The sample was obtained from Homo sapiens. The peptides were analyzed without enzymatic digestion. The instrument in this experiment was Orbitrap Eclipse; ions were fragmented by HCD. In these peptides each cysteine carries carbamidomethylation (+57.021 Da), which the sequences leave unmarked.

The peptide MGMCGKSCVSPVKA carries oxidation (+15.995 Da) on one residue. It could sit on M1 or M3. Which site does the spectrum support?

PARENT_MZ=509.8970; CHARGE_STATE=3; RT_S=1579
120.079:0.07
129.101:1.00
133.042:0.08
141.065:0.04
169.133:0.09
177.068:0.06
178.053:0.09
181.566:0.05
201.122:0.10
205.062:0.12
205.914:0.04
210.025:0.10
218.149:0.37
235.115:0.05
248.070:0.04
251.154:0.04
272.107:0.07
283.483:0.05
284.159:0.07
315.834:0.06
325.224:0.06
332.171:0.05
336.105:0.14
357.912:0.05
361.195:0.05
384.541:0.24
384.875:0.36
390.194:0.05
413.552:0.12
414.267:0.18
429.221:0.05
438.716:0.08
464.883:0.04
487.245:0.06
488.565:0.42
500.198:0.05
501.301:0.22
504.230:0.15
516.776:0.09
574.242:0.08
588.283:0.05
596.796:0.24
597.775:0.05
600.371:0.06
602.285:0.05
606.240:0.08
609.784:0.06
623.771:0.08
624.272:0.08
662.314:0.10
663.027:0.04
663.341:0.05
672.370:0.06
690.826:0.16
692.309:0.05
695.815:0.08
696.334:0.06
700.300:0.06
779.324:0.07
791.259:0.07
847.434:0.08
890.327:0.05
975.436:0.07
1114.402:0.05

Localization to M1 is in line with b2 at 205.062, y12++ at 662.314 and y13++ at 690.826; localization to M3 is not. Localized to M1: M[Oxidation]GMCGKSCVSPVKA.

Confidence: 99%
Ion assignments:
- y2, 218.149
- y4, 414.267
- y5, 501.301
- y5++, 251.154
- y6, 600.371
- y8, 847.434
- y10++, 516.776
- y11++, 596.796
- y12++, 662.314
- y13++, 690.826
- b2, 205.062
- b3, 336.105
- b10, 1114.402
- b11++, 606.240
- y2-NH3, 201.122
- y11-NH3++, 588.283
- b2-CH4SO, 141.065
- b3-CH4SO, 272.107
- a2, 177.068
- parent-CH4SO+++, 488.565
- parent-NH3+++, 504.230
- internal VSP, 284.159
- internal PVK, 325.224
- Imm-C(cam), 133.042